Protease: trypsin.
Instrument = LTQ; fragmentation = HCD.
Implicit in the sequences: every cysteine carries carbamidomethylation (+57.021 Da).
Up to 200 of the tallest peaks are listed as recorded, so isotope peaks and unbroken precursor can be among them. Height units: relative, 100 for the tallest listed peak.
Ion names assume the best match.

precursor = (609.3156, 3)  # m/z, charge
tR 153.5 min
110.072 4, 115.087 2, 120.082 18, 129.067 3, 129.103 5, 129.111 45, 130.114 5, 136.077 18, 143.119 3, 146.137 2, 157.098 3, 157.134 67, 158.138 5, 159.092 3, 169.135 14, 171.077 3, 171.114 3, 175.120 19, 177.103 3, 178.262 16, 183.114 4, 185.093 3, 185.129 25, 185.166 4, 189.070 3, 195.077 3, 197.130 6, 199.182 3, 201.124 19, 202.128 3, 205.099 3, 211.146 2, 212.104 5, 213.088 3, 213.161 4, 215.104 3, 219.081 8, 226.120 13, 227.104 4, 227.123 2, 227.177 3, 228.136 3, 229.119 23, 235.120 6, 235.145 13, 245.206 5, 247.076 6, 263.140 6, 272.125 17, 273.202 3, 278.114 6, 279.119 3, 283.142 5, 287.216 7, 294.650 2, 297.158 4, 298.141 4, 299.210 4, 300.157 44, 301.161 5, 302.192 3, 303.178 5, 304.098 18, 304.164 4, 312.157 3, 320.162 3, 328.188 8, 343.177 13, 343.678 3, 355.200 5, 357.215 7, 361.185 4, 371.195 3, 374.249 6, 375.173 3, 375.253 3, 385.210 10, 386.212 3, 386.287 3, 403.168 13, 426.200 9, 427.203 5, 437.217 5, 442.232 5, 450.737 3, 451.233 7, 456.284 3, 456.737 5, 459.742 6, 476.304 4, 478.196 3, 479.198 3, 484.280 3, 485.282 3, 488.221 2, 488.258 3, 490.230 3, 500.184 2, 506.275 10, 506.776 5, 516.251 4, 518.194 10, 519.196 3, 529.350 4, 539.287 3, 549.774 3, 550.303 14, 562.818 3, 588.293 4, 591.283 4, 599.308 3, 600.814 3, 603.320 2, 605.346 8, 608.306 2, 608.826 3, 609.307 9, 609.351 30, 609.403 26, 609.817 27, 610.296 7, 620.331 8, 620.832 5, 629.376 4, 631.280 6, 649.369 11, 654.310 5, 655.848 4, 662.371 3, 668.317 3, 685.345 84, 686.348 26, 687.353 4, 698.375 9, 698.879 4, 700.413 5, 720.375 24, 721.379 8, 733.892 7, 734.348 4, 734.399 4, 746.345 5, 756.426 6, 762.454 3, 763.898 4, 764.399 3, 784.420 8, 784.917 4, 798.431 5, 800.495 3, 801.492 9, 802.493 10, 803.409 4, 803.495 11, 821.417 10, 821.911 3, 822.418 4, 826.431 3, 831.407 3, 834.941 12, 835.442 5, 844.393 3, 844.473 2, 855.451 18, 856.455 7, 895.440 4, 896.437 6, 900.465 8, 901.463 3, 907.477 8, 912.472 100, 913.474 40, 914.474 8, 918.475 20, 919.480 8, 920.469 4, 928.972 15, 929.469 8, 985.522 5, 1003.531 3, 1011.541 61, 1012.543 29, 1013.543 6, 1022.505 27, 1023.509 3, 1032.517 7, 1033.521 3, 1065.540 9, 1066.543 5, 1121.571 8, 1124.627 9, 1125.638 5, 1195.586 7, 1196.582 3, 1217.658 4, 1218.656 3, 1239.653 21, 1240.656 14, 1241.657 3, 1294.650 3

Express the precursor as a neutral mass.
M = (m/z − 1.00728) × 3 = 1824.925 Da.

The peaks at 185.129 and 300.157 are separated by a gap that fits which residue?
Gap of 115.028 observed, consistent with residue mass 115.027 for aspartate (D).

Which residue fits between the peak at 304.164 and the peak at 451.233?
A gap of 147.069 fits phenylalanine (F), residue mass 147.068.

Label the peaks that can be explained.
ion	m/z
y1	175.120
y2	304.164
y3	451.233
y3^2+	226.120
y4	588.293
y4^2+	294.650
y5	685.345
y5^2+	343.177
y6	798.431
y7	855.451
y8	912.472
y8^2+	456.737
y9	1011.541
y9^2+	506.275
y10	1124.627
y10^2+	562.818
y11	1239.653
y11^2+	620.331
y13^2+	698.375
y14^2+	763.898
y15^2+	821.417
b2	185.129
b3	300.157
b5	488.221
y5-NH3	668.317
y8-NH3	895.440
a2	157.134
precursor-H2O^3+	603.320
precursor^2+	913.474
int(GV-CO)	129.103
int(GI-CO)	143.119
int(GV)	157.098
int(GI)	171.114
int(IV-CO)	185.166
int(MG)	189.070
int(LD-CO)	201.124
int(IP)	211.146
int(IV)	213.161
int(VD)	215.104
int(DM-CO)	219.081
int(GGI)	228.136
int(LD)	229.119
int(PH)	235.120
int(DM)	247.076
int(GVD)	272.125
int(DMG)	304.098
int(VDI)	328.188
int(GVDI)	385.210
int(DMGV)	403.168
imm H	110.072
imm F	120.082
a2 isotope	158.138
int(LD-CO) isotope	202.128
b3 isotope	301.161
y5^2+ isotope	343.678
int(GVDI) isotope	386.212
y9^2+ isotope	506.776
y11^2+ isotope	620.832
y5 isotope	686.348
y5 2nd isotope	687.353
y13^2+ isotope	698.879
y14^2+ isotope	764.399
y15^2+ isotope	821.911
y15^2+ 2nd isotope	822.418
y7 isotope	856.455
y9 isotope	1012.543
y9 2nd isotope	1013.543
y10 isotope	1125.638
y11 isotope	1240.656
y11 2nd isotope	1241.657

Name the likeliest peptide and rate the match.
ALDMGVDIVGGIPHFER, very high